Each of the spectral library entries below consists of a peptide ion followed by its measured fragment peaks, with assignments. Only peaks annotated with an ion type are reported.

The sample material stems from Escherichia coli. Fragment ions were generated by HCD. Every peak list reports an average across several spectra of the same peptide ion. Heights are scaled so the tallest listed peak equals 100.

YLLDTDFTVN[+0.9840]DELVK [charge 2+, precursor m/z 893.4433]
129.102 19 y1-H2O
130.086 9 y1-NH3
136.076 79 immonium Y
147.113 16 y1
173.128 6 int. TV-CO
183.113 4 int. TV-H2O
185.165 8 int. LV-CO
199.180 9 int. LL-CO
201.123 13 int. TV
213.160 10 int. LV
215.139 6 int. EL-CO
227.176 8 int. LL
229.118 14 int. LD
243.134 8 int. EL
245.077 4 int. DE
246.182 9 y2
249.160 100 a2
277.155 70 b2
312.156 6 int. LDT-H2O
314.099 4 int. DTD-H2O
330.166 10 int. LDT
332.109 5 int. DTD
359.267 5 y3
390.239 5 b3
445.195 8 int. LDTD
488.309 12 y4
505.267 7 b4
603.337 13 y5
718.373 24 y6
817.439 11 y7
918.489 16 y8
1065.558 14 y9
1180.586 13 y10
1281.634 15 y11
1378.651 5 y12-H2O
1396.659 20 y12
1509.745 16 y13
Estimated confidence: secure, 99%

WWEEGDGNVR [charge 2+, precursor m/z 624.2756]
102.055 15 immonium E
158.092 5 y1-NH3
159.092 89 immonium W
175.119 38 y1
257.160 6 y2-NH3
274.187 6 y2
345.171 35 a2
373.166 13 b2
445.252 57 y4
446.262 14 y4 13C
560.279 8 y5
617.300 42 y6
728.331 7 y7-H2O
746.342 50 y7
857.374 14 y8-H2O
875.385 100 y8
1061.464 28 y9
Estimated confidence: secure, 99%

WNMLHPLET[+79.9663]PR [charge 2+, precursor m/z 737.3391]
102.055 5 immonium E
104.053 3 immonium M
110.071 35 immonium H
159.091 21 immonium W
175.119 27 y1
272.171 100 y2
284.103 12 b2-NH3
301.129 38 b2
355.207 4 y3-H3PO4
416.227 5 y7-H3PO4++
432.169 15 b3
545.253 3 b4
654.317 13 a5
682.311 20 b5
688.349 9 p-H3PO4++
694.387 63 y6-H3PO4
792.365 22 y6
831.446 20 y7-H3PO4
944.530 8 y8-H3PO4
1075.573 4 y9-H3PO4
1104.527 12 b9-H3PO4
Estimated confidence: secure, 99%